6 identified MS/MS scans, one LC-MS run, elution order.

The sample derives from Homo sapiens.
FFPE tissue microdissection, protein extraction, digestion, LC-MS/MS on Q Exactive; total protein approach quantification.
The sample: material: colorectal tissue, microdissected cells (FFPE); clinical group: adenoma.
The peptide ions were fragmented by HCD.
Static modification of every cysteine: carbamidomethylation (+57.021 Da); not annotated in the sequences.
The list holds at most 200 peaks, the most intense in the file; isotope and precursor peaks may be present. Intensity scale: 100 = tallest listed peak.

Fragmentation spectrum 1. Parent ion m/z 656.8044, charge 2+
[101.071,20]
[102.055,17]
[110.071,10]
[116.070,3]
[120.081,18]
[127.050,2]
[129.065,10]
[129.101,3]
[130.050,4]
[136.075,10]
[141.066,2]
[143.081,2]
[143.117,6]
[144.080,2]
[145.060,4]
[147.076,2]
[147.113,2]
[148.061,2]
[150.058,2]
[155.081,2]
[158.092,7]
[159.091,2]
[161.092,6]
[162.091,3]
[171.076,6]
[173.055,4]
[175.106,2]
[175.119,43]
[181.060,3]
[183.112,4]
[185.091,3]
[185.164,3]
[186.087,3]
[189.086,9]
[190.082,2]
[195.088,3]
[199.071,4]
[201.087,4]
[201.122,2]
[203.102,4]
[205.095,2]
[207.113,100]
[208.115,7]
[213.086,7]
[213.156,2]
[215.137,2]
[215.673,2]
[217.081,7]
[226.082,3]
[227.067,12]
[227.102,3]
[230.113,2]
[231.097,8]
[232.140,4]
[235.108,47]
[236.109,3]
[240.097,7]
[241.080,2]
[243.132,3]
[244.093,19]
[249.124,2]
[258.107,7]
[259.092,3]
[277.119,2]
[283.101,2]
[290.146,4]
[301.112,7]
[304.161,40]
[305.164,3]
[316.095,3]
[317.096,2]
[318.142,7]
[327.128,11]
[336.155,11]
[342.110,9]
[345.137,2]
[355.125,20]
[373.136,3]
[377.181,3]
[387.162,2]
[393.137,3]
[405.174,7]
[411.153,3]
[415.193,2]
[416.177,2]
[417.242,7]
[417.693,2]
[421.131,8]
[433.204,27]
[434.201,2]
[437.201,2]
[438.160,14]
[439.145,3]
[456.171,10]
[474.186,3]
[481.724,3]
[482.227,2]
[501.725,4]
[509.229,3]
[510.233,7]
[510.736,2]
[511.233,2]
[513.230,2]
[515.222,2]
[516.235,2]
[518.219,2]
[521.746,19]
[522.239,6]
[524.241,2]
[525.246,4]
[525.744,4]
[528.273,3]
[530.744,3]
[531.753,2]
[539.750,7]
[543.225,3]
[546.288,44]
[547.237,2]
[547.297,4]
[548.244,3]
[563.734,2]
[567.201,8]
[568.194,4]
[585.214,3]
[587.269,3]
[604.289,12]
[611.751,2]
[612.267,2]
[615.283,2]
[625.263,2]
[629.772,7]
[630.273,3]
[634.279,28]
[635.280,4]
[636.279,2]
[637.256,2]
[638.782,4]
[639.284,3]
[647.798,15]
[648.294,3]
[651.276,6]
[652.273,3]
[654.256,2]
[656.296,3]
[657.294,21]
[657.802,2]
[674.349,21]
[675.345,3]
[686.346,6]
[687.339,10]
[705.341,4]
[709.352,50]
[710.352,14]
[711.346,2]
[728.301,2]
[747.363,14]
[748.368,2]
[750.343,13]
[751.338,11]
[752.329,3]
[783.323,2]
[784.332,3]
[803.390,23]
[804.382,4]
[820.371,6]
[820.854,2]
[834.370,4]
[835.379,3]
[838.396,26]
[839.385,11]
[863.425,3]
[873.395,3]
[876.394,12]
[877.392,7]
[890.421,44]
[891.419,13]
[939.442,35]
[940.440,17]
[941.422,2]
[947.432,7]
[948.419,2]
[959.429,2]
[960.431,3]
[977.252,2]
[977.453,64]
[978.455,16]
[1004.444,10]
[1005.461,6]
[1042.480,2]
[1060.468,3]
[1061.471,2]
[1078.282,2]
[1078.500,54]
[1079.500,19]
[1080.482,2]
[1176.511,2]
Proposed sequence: SFTSSEQELER
Est. probability: 99%
Backbone bonds with an ion: 9 of 10 | From protein: Kinectin (KTN1, Q86UP2) | Residues: 1181-1191 | Residues the ladder does not order: S1-F2
Peak annotations: a2 at 207.113 | y8 at 977.453 | y9 at 1078.500 | b2 at 235.108 | y7 at 890.421 | y4 at 546.288 | y1 at 175.119 | y2 at 304.161 | y6 at 803.390 | y5 at 674.349 | immonium Q at 101.071 | y9 isotope at 1079.500 | immonium F at 120.081 | immonium E at 102.055 | y8 isotope at 978.455 | p-H2O++ at 647.798 | y7 isotope at 891.419 | y10-H2O++ at 604.289 | b3 at 336.155 | int(TS) at 189.086 | a2 isotope at 208.115 | y3 at 417.242 | int(EQ-H2O) at 240.097 | int(EQ) at 258.107 | int(SE) at 217.081 | b4-H2O at 405.174 | y1-NH3 at 158.092 | b3-H2O at 318.142 | y9++ at 539.750 | int(TS-CO) at 161.092 | int(TS-H2O) at 171.076 | y4 isotope at 547.297 | int(SE-H2O) at 199.071 | p-H2O++ isotope at 648.294 | b2 isotope at 236.109 | y9-H2O++ at 530.744 | int(SEQE) at 474.186 | y8-NH3 at 960.431 | y2 isotope at 305.164 | int(EL) at 243.132 | y4-H2O at 528.273 | y7-NH3 at 873.395 | int(FT) at 249.124 | int(EL-CO) at 215.137 | y7-NH3++ at 437.201 | int(EQ-CO) at 230.113

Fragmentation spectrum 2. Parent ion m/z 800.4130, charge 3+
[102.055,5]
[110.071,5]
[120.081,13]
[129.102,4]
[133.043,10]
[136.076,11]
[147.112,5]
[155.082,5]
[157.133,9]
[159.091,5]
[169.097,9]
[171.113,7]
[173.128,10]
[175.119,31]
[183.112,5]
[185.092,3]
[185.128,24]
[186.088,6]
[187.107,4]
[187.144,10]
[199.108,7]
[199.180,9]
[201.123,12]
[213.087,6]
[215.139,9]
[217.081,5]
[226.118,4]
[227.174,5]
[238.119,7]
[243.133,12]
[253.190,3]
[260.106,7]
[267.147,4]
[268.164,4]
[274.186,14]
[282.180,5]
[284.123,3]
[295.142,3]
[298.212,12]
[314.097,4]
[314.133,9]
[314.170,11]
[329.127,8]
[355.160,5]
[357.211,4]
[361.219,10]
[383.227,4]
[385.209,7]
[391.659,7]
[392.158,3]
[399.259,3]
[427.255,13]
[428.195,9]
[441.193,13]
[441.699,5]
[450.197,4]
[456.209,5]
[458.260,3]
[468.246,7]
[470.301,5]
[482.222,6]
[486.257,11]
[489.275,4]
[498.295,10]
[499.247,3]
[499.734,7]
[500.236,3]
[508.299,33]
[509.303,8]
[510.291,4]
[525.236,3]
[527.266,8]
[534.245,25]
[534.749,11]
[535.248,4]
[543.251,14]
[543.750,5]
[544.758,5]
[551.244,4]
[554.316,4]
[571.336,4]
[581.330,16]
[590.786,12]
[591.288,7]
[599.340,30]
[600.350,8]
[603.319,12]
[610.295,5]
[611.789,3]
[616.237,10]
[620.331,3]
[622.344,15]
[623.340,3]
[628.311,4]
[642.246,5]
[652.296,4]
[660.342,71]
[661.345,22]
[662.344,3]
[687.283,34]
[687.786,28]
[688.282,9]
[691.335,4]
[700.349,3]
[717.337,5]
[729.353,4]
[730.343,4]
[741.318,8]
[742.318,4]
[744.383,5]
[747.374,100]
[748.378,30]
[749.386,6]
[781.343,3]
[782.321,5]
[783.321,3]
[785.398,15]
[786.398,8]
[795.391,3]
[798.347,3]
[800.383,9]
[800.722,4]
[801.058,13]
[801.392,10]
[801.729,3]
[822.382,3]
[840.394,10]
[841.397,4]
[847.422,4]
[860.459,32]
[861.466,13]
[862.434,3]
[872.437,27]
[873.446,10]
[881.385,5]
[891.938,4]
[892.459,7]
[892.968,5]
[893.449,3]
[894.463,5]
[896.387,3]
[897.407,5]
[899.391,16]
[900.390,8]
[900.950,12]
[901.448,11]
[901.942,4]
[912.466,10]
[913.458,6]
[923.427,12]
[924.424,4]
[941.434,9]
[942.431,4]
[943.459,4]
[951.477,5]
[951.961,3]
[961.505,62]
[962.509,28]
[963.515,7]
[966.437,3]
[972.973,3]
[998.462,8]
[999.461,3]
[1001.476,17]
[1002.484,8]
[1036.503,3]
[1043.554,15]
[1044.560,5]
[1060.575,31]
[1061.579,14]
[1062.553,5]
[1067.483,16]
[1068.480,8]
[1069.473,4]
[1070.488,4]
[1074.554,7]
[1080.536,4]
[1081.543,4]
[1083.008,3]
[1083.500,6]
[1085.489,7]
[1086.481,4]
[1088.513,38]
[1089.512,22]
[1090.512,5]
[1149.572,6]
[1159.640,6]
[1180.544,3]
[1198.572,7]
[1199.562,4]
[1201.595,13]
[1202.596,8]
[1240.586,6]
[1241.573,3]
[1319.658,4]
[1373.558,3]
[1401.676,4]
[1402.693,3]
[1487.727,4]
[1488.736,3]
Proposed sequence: ALLEATPDTPACVVTLSGNQSVR
Est. probability: 99%
Backbone bonds with an ion: 17 of 22 | From protein: ATP-dependent 6-phosphofructokinase, liver type (PFKL, P17858) | Residues: 323-345 | Residues the ladder does not order: A1-L2, P7-T9, P10-C12
Peak annotations: y7 at 747.374 | y6 at 660.342 | y9 at 961.505 | y8 at 860.459 | y1 at 175.119 | y10 at 1060.575 | b6 at 599.340 | y7 isotope at 748.378 | y9 isotope at 962.509 | b2 at 185.128 | y6 isotope at 661.345 | b6-H2O at 581.330 | y10-NH3 at 1043.554 | y2 at 274.186 | y10 isotope at 1061.579 | b4 at 427.255 | y8 isotope at 861.466 | int(LE) at 243.133 | b3 at 298.212 | int(VT) at 201.123 | y5 at 603.319 | y17++ at 900.950 | int(LEA) at 314.170 | y17++ isotope at 901.448 | y3 at 361.219 | b9 at 912.466 | int(VT-CO) at 173.128 | b5 at 498.295 | immonium C(cam) at 133.043 | int(TL-CO) at 187.144 | a2 at 157.133 | int(TL) at 215.139 | int(LL-CO) at 199.180 | int(PACV) at 428.195 | int(PA) at 169.097 | int(TPD) at 314.133 | int(PACVV) at 527.266 | int(PAC) at 329.127 | int(CV) at 260.106 | y9 2nd isotope at 963.515 | int(TP) at 199.108 | int(TP-CO) at 171.113 | y11 at 1159.640 | y7 2nd isotope at 749.386 | int(PDTPA) at 482.222 | b12 at 1240.586 | int(PD) at 213.087 | b11-H2O at 1062.553 | y10-NH3 isotope at 1044.560 | b9-H2O at 894.463 | y18++ at 951.477 | y14++ at 744.383 | int(LL) at 227.174 | int(DT) at 217.081 | int(VT-H2O) at 183.112 | immonium E at 102.055 | int(SV) at 187.107 | y17++ 2nd isotope at 901.942 | y7-NH3 at 730.343 | y17-H2O++ at 891.938 | y4 at 489.275 | int(PACVVT) at 628.311 | a4 at 399.259 | int(PD-CO) at 185.092 | y6 2nd isotope at 662.344

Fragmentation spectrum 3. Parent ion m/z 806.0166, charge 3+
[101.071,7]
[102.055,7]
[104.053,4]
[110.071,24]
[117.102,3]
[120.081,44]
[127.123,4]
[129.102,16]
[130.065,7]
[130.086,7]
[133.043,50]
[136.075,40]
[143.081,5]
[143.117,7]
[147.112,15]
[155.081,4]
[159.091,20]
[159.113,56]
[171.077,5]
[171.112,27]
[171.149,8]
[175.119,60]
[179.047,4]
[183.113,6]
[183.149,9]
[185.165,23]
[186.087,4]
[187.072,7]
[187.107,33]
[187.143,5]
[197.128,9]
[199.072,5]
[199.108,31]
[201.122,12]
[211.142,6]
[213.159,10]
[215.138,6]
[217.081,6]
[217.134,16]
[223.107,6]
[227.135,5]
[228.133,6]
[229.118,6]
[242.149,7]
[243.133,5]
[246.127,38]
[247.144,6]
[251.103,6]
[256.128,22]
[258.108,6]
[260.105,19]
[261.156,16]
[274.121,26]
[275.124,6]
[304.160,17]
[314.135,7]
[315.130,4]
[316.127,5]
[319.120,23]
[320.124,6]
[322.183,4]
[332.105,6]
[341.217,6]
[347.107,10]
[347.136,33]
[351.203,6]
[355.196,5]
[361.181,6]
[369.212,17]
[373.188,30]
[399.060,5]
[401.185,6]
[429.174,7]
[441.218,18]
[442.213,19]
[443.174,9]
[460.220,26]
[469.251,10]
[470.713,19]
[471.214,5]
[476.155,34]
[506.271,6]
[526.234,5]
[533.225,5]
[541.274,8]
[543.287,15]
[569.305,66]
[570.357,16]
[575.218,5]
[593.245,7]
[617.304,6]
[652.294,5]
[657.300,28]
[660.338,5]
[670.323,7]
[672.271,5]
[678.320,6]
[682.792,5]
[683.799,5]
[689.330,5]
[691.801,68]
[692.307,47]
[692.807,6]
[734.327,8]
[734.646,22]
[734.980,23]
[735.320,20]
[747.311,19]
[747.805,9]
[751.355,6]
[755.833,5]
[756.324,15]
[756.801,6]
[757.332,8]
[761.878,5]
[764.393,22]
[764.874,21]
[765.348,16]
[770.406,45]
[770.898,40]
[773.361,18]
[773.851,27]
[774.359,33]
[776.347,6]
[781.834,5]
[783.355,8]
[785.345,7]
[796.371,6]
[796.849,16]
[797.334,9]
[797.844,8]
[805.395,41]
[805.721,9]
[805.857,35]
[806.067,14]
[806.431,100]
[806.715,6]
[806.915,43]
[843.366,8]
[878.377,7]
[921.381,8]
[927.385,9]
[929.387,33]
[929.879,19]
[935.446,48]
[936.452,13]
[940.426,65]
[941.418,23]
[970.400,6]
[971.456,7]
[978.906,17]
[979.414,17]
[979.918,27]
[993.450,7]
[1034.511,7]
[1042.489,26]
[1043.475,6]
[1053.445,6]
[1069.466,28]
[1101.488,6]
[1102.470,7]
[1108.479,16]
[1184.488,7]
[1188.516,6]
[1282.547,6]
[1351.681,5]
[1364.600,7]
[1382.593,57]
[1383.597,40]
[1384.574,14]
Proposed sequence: SVCLVCWEPTDEPWSEHER
Est. probability: 99%
Backbone bonds with an ion: 14 of 18 | From protein: Dual E2 ubiquitin-conjugating enzyme/E3 ubiquitin-protein ligase BIRC6 (BIRC6, Q9NR09) | Residues: 332-350 | Residues the ladder does not order: S1-V2, C6-W7, P9-T10, S15-E16
Peak annotations: y11++ at 691.801 | y7 at 940.426 | y1 at 175.119 | y11 at 1382.593 | a2 at 159.113 | immonium C(cam) at 133.043 | y11++ isotope at 692.307 | y11 isotope at 1383.597 | int(CWE) at 476.155 | b3 at 347.136 | y14++ at 929.387 | b2 at 187.107 | int(VCL) at 373.188 | y8 at 1069.466 | y5 at 657.300 | y15++ 2nd isotope at 979.918 | b4 at 460.220 | immonium H at 110.071 | immonium W at 159.091 | y7++ at 470.713 | y12-H2O++ at 747.311 | b4-H2O at 442.213 | y3 at 441.218 | y15++ isotope at 979.414 | y15++ at 978.906 | y2 at 304.160 | y12++ at 756.324 | int(EPTD) at 443.174 | y6 at 843.366 | b5-H2O at 541.274 | immonium E at 102.055 | int(PTD) at 314.135 | y11-H2O at 1364.600 | y9 at 1184.488 | y11++ 2nd isotope at 692.807 | y15-NH3++ at 970.400 | y11-H2O++ at 682.792 | y8-H2O++ at 526.234 | y7++ isotope at 471.214

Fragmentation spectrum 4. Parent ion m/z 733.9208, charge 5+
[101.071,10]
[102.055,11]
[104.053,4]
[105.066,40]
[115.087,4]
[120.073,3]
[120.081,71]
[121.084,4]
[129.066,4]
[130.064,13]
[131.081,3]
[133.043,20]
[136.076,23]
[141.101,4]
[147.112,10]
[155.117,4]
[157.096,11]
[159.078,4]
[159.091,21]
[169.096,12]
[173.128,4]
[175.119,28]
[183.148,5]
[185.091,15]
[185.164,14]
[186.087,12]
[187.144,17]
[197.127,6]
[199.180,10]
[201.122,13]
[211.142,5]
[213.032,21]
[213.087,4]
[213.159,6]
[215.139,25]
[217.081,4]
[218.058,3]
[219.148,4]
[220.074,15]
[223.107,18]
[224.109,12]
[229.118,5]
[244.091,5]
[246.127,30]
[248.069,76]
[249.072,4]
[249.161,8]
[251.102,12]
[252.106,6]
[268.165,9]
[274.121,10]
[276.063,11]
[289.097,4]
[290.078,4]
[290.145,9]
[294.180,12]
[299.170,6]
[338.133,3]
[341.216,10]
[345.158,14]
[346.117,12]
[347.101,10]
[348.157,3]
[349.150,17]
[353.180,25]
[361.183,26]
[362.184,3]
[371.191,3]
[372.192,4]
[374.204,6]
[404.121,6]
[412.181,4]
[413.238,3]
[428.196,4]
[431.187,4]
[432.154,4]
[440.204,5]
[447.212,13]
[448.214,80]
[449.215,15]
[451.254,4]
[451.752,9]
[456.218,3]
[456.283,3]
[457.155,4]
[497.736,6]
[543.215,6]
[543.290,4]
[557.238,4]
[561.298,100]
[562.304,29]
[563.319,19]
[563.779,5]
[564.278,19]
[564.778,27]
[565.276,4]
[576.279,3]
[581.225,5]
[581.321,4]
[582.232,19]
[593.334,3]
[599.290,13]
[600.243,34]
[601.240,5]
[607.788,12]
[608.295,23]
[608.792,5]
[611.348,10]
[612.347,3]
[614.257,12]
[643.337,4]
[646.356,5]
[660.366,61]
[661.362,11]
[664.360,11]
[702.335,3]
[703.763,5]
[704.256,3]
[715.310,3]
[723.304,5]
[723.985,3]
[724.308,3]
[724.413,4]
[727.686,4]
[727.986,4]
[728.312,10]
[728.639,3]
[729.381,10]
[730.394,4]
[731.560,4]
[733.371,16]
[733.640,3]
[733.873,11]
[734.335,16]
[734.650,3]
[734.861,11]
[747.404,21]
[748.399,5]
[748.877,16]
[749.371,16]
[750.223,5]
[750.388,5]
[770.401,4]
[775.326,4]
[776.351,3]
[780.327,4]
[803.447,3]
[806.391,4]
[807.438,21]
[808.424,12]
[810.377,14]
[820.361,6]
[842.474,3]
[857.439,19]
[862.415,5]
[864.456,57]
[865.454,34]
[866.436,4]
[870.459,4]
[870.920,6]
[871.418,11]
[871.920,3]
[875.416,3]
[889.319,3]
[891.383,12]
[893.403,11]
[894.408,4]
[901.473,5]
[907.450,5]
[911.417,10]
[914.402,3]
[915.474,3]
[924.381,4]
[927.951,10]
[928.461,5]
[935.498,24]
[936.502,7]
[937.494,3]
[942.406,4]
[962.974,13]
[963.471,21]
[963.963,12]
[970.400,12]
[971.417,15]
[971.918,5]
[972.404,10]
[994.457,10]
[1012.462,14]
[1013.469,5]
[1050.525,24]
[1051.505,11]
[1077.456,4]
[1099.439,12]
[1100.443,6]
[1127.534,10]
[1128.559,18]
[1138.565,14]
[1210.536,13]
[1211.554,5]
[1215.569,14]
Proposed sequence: SCPSPAPLTTPAVCEGPCVEGCQCDAGFVLSADR
Est. probability: 99%
Backbone bonds with an ion: 16 of 33 | From protein: IgGFc-binding protein (FCGBP, Q9Y6R7) | Residues the ladder does not order: S1-C2, P3-S4, P5-A6, P7-L8, T10-P17, C18-C24
Peak annotations: y5 at 561.298 | y4 at 448.214 | b2 at 248.069 | immonium F at 120.081 | y6 at 660.366 | y8 at 864.456 | b6 at 600.243 | y8 isotope at 865.454 | y5 isotope at 562.304 | y1 at 175.119 | y3 at 361.183 | int(PSPA) at 353.180 | int(LT) at 215.139 | y10 at 1050.525 | y9 at 935.498 | y7 at 807.438 | immonium C(cam) at 133.043 | int(PSPAPL) at 563.319 | b6-H2O at 582.232 | int(LT-CO) at 187.144 | a2 at 220.074 | int(PS) at 185.091 | y4 isotope at 449.215 | b8 at 810.377 | int(VL-CO) at 185.164 | int(LS) at 201.122 | int(GCQ) at 346.117 | int(PA) at 169.096 | int(PAVCEG) at 614.257 | immonium E at 102.055 | int(CD) at 276.063 | int(PS-CO) at 157.096 | int(CEG) at 347.101 | immonium Q at 101.071 | b9 at 911.417 | b10-H2O at 994.457 | y17++ at 972.404 | y2 at 290.145 | int(PAV) at 268.165 | y9 isotope at 936.502 | int(QCD) at 404.121 | int(LT-H2O) at 197.127 | int(VL) at 213.159 | int(DAG) at 244.091 | int(PL-CO) at 183.148 | int(VE) at 229.118 | int(PL) at 211.142 | b2 isotope at 249.072 | int(CQ) at 289.097 | int(PAVCE) at 557.238 | y6-NH3 at 643.337 | int(CE) at 290.078 | int(PAVC) at 428.196 | y4-NH3 at 431.187 | int(AG) at 129.066 | immonium F isotope at 121.084 | int(PA-CO) at 141.101 | y5-H2O at 543.290 | int(LS-CO) at 173.128 | b4 at 432.154 | int(SA) at 159.078 | int(PLTT) at 413.238 | int(GC) at 218.058 | int(SA-CO) at 131.081 | int(TTPA) at 371.191 | y3 isotope at 362.184

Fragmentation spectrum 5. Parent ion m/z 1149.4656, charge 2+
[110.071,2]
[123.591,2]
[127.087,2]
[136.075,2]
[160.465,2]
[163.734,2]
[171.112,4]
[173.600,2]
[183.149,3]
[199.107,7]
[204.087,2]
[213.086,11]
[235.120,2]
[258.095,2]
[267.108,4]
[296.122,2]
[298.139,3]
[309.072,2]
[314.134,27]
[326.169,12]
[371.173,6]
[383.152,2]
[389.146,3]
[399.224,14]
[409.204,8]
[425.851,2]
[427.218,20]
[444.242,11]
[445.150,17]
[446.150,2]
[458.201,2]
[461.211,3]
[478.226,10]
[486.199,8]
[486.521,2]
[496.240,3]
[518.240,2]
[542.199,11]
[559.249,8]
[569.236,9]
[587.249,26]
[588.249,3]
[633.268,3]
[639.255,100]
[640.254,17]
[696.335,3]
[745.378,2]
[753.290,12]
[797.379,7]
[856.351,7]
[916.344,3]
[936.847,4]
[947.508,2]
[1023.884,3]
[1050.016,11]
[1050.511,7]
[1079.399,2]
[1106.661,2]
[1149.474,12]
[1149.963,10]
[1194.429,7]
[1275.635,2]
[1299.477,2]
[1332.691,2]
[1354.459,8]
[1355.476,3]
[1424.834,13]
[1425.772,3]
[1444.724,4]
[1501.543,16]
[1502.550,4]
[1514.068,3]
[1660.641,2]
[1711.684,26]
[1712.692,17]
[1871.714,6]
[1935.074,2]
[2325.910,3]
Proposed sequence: TPDLCPIFCDYYNPPHEC
Est. probability: 99%
Backbone bonds with an ion: 12 of 17 | From protein: Mucin-2 (MUC2, Q02817) | Residues: 1113-1130 | Residues the ladder does not order: T1-P2, P6-I7, D10-Y11, H16-C18
Peak annotations: y5 at 639.255 | b3 at 314.134 | y13 at 1711.684 | b5 at 587.249 | b4 at 427.218 | y5 isotope at 640.254 | y13 isotope at 1712.692 | y3 at 445.150 | y11 at 1501.543 | a4 at 399.224 | int(PDL) at 326.169 | y6 at 753.290 | y4 at 542.199 | int(PD) at 213.086 | b5-H2O at 569.236 | y10 at 1354.459 | int(PDLC) at 486.199 | b4-H2O at 409.204 | a5 at 559.249 | b7 at 797.379 | b2 at 199.107 | y13++ at 856.351 | y9 at 1194.429 | y14 at 1871.714 | int(LCP) at 371.173 | int(HE) at 267.108 | y11 isotope at 1502.550 | a2 at 171.112 | int(DLC) at 389.146 | int(PPHE) at 461.211 | int(PDLCPI) at 696.335 | b5 isotope at 588.249 | int(PIFCD) at 633.268 | y7 at 916.344 | b3-H2O at 296.122 | y3 isotope at 446.150 | int(CPIF) at 518.240 | immonium H at 110.071 | int(PH) at 235.120 | immonium Y at 136.075

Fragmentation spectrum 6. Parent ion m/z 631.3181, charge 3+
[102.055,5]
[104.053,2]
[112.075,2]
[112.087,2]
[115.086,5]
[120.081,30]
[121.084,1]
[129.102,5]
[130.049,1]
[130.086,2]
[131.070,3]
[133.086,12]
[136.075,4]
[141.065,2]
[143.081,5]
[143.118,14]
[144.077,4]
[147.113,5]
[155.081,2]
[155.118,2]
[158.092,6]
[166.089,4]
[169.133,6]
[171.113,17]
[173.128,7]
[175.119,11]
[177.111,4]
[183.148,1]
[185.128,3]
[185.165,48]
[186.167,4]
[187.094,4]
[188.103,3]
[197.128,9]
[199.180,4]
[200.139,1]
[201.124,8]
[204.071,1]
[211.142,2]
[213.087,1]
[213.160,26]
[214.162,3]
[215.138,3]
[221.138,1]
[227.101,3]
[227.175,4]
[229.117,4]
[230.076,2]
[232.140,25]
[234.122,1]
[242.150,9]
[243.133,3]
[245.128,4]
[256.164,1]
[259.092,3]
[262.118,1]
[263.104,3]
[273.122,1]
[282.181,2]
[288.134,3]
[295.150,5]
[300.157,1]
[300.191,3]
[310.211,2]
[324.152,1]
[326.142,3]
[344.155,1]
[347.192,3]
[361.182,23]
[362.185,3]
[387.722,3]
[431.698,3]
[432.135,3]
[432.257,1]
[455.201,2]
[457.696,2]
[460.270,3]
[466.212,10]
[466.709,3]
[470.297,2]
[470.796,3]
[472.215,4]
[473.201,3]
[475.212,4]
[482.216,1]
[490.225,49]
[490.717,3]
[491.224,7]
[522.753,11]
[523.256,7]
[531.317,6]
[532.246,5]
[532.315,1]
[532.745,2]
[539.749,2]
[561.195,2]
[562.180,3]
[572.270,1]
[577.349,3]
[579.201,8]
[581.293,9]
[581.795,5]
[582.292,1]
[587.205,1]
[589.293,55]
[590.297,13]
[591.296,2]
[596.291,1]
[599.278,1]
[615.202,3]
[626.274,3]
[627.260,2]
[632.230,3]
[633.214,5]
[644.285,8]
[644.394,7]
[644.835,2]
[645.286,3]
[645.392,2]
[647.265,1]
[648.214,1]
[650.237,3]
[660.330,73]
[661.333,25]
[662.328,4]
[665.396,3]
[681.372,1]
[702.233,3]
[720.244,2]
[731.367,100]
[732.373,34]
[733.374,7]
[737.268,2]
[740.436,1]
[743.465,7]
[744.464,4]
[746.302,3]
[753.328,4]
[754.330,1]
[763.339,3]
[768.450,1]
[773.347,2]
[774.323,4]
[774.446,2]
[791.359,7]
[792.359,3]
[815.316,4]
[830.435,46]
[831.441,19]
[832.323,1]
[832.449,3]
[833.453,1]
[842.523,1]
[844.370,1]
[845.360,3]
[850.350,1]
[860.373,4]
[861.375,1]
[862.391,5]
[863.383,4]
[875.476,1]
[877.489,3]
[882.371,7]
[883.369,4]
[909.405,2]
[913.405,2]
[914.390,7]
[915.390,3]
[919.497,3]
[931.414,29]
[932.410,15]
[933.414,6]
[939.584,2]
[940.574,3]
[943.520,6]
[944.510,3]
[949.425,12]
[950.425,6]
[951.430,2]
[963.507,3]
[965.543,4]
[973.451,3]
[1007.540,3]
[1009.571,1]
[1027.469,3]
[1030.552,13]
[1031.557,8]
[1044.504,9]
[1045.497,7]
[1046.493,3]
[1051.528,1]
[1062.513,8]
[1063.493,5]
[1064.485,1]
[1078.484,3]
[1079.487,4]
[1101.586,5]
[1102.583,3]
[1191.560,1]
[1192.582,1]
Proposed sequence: VLSDDNFASIVAAVEEGR
Est. probability: 99%
Backbone bonds with an ion: 14 of 17 | From protein: Sarcoplasmic/endoplasmic reticulum calcium ATPase 3 (ATP2A3, Q93084) | Residues: 734-751 | Residues the ladder does not order: V1-L2, D4-N6
Peak annotations: y7 at 731.367 | y6 at 660.330 | y5 at 589.293 | y4 at 490.225 | a2 at 185.165 | y8 at 830.435 | y7 isotope at 732.373 | immonium F at 120.081 | b9-H2O at 931.414 | b2 at 213.160 | y2 at 232.140 | y6 isotope at 661.333 | y3 at 361.182 | y8 isotope at 831.441 | int(VA) at 171.113 | b9-H2O isotope at 932.410 | int(VA-CO) at 143.118 | y5 isotope at 590.297 | y10 at 1030.552 | b9 at 949.425 | y1 at 175.119 | b10-H2O at 1044.504 | int(VAA) at 242.150 | int(LS) at 201.124 | b10 at 1062.513 | y10 isotope at 1031.557 | b6 at 644.285 | y7 2nd isotope at 733.374 | b7 at 791.359 | y4 isotope at 491.224 | int(LS-CO) at 173.128 | b9 isotope at 950.425 | y9 at 943.520 | b9-H2O 2nd isotope at 933.414 | y1-NH3 at 158.092 | immonium E at 102.055 | y11 at 1101.586 | b8 at 862.391 | y5++ at 295.150 | int(AA) at 143.081 | int(AA-CO) at 115.086 | b7-NH3 at 774.323 | a2 isotope at 186.167 | int(VE) at 229.117 | y4-H2O at 472.215 | y11 isotope at 1102.583 | b6 isotope at 645.286 | b3 at 300.191 | y8 2nd isotope at 832.449 | b2 isotope at 214.162 | b6-H2O at 626.274 | int(EE) at 259.092 | y3 isotope at 362.185 | b8-NH3 at 845.360 | int(SDDN) at 432.135 | b7 isotope at 792.359 | y4-NH3 at 473.201 | b3-H2O at 282.181 | b6-NH3 at 627.260 | immonium R-NH3 at 112.087 | y5 2nd isotope at 591.296 | b7-H2O at 773.347 | int(DN) at 230.076 | b9 2nd isotope at 951.430 | y8 3rd isotope at 833.453 | int(AVE) at 300.157 | immonium F isotope at 121.084 | y5-NH3 at 572.270 | int(NF) at 262.118 | y3-NH3 at 344.155 | int(NF-CO) at 234.122